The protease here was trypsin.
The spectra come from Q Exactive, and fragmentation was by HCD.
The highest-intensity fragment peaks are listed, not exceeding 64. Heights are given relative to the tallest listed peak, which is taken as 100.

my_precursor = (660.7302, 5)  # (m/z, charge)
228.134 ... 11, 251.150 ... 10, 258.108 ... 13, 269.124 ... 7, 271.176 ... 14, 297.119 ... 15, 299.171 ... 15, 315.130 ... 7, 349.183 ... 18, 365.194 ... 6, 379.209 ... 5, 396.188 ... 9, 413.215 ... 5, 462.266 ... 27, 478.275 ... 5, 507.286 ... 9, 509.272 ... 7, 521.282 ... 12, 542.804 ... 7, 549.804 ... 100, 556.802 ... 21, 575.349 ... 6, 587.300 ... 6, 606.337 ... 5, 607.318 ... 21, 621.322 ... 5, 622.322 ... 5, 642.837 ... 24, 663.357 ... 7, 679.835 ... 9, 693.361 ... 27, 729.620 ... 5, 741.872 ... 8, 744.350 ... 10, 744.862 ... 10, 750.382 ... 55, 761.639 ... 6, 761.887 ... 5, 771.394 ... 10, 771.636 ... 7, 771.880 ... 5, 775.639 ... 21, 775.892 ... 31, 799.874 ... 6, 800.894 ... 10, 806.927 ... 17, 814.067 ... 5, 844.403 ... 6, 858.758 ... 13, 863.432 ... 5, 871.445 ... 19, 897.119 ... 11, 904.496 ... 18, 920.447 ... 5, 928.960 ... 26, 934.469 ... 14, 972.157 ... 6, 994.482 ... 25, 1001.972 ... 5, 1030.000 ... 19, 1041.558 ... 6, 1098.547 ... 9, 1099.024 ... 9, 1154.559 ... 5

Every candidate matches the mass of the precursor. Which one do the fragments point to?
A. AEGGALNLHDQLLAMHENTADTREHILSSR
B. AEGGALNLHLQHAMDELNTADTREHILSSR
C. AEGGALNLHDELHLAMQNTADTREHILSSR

Candidate B.

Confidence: 0.99
Fragment annotation: int(LN) (228.134), int(LH) (251.150), b3 (258.108), b4-H2O (297.119), int(ALN) (299.171), b4 (315.130), y3 (349.183), int(NLH) (365.194), int(HLQ) (379.209), y4 (462.266), int(LNLH) (478.275), y9++ (549.804), y5 (575.349), y10++ (607.318), b12++ (621.322), y11++ (642.837), y12++ (693.361), y13-NH3++ (741.872), y13++ (750.382), y14++ (806.927), b16++ (844.403), y22+++ (858.758), b9 (863.432), y15++ (871.445), y16-NH3++ (920.447), y16++ (928.960), y24+++ (934.469), y25+++ (972.157), y17++ (994.482), y18++ (1030.000)